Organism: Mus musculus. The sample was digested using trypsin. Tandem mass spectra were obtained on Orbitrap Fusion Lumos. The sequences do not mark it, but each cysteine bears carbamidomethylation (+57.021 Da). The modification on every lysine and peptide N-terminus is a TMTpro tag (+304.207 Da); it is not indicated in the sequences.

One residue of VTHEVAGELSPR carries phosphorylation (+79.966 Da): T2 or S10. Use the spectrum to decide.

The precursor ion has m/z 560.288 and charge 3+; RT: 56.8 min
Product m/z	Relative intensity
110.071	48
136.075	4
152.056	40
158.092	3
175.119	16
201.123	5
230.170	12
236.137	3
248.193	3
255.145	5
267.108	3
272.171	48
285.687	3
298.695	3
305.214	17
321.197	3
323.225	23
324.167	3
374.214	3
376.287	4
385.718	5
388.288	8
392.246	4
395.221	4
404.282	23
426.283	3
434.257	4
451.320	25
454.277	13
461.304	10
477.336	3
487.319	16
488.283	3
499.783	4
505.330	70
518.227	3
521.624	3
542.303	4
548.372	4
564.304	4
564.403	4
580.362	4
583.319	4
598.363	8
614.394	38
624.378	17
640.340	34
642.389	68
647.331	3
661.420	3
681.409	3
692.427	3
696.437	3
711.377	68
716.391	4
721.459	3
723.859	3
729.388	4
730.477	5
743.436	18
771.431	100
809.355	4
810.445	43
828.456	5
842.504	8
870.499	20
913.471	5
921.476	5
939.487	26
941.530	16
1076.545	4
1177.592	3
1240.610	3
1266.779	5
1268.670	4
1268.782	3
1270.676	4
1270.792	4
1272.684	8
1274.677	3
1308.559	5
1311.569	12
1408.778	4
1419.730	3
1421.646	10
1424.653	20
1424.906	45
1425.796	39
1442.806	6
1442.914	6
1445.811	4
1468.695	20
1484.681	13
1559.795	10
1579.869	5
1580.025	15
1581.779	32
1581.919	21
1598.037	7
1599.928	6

The peptide is VTHEVAGELS[Phospho]PR, with the modification on S10. The ion evidence from b2 at 505.330, b3 at 642.389 and b4 at 771.431 matches a modified S10 and not a modification on T2.

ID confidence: 99%
Matched peaks: 175.119 (y1), 272.171 (y2), 809.355 (y7), 404.282 (b1), 505.330 (b2), 642.389 (b3), 771.431 (b4), 870.499 (b5), 941.530 (b6), 499.783 (b7++), 564.304 (b8++), 158.092 (y1-NH3), 255.145 (y2-NH3), 454.277 (y4-H3PO4), 583.319 (y5-H3PO4), 640.340 (y6-H3PO4), 711.377 (y7-H3PO4), 810.445 (y8-H3PO4), 939.487 (y9-H3PO4), 1076.545 (y10-H3PO4), 1177.592 (y11-H3PO4), 487.319 (b2-H2O), 624.378 (b3-H2O), 376.287 (a1), 477.336 (a2), 614.394 (a3), 743.436 (a4), 842.504 (a5), 267.108 (int HE), 110.071 (H immonium), 305.214 (whole tag)